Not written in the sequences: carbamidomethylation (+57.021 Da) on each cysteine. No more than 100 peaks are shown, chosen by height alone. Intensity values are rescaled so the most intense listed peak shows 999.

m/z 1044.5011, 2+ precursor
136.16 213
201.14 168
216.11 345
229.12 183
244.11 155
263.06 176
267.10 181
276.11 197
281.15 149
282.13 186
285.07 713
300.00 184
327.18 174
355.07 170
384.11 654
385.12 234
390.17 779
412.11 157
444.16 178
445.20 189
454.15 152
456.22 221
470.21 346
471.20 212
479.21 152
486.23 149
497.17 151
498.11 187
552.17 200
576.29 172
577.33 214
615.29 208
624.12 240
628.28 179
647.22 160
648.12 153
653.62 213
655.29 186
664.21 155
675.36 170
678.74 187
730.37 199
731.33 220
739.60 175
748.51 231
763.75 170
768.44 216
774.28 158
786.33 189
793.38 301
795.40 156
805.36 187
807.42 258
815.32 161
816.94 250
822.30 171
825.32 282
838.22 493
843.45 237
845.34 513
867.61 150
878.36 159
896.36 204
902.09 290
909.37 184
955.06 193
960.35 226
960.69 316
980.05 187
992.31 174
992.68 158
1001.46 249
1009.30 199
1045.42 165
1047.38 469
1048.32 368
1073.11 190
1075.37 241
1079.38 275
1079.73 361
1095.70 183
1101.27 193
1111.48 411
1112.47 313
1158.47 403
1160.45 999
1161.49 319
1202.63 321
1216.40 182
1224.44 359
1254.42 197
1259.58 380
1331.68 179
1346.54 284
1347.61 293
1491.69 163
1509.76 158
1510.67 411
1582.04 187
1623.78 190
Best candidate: NTSVLYSVISDSM(ox)VADNTR (near certain)
Calculated monoisotopic mass: 2086.9841 Da
Precursor mass error: +1.7 ppm
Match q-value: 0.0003
From protein: Bifunctional protein GlmU (glmU, Q118R6)
Taxon: Trichodesmium erythraeum
Order not fixed by the main ion series: N1-T2, S3-V8, S10-D11, A15-D16, T18-R19
Annotated peaks: y2 276.11; y3 390.17; y5 576.29; y6 675.36; y7 822.30; y8 909.37; y10 1111.48; y11 1224.44; b2 216.11; y7-NH3 805.36; b3-H2O 285.07; b4-H2O 384.11; b5-H2O 497.17; b5-NH3 498.11; Y immonium 136.16; y10 13C 1112.47

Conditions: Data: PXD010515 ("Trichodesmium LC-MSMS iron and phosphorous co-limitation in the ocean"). Taxon: Trichodesmium erythraeum IMS101. Sample details: strain: IMS101. Protease: trypsin. Data acquired on Orbitrap Fusion. MS2 resolution: low (0.5 m/z tolerance).